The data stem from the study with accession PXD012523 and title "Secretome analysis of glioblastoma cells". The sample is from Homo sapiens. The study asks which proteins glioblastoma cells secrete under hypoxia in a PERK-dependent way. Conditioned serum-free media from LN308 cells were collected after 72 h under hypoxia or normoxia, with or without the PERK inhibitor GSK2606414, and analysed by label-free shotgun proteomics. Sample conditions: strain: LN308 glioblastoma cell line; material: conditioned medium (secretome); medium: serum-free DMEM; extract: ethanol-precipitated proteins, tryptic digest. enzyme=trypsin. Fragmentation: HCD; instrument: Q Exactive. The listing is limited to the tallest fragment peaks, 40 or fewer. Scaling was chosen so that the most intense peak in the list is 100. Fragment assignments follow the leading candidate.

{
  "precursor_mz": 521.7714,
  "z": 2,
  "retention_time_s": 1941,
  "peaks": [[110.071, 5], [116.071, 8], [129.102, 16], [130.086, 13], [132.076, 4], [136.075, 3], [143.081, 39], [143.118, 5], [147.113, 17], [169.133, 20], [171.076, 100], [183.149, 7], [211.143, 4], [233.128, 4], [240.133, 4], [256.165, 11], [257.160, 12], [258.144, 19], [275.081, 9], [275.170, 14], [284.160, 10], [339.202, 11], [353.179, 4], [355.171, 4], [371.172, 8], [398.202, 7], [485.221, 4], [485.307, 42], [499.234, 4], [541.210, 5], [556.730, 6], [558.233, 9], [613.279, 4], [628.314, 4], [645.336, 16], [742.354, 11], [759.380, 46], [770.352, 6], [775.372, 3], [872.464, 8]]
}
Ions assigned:
* 147.113 = y1 +K
* 275.170 = y2 +Q
* 485.307 = y4 +PI
* 645.336 = y5 +C[Carbamidomethyl]
* 759.380 = y6 +N
* 872.464 = y7 +I
* 171.076 = b2 +[Delta:H(2)C(2)]-SG
* 284.160 = b3 +I
* 398.202 = b4 +N
* 558.233 = b5 +C[Carbamidomethyl]
* 129.102 = y1-18
* 130.086 = y1-17
* 257.160 = y2-18
* 258.144 = y2-17
* 628.314 = y5-17
* 742.354 = y6-17
* 541.210 = b5-17
* 143.081 = a2
* 256.165 = a3
* 183.149 = int. PI-28
* 211.143 = int. PI
* 275.081 = int. NC[Carbamidomethyl]
* 339.202 = int. PIQ
* 371.172 = int. C[Carbamidomethyl]PI
* 499.234 = int. C[Carbamidomethyl]PIQ
Top hit: [Delta:H(2)C(2)]-SGINC[Carbamidomethyl]PIQK (prob. 0.85) / another sequence or form (prob. 0.15)
Monoisotopic mass: 1041.5277 Da; Intensity explained: 84%; Backbone bonds with an ion: 6 of 8; From protein: NPC intracellular cholesterol transporter 2 (NPC2, P61916); Protein positions: 95-103; Measured neutral mass: 1041.528 Da; Order not shown by the fragments: S1-G2, P6-I7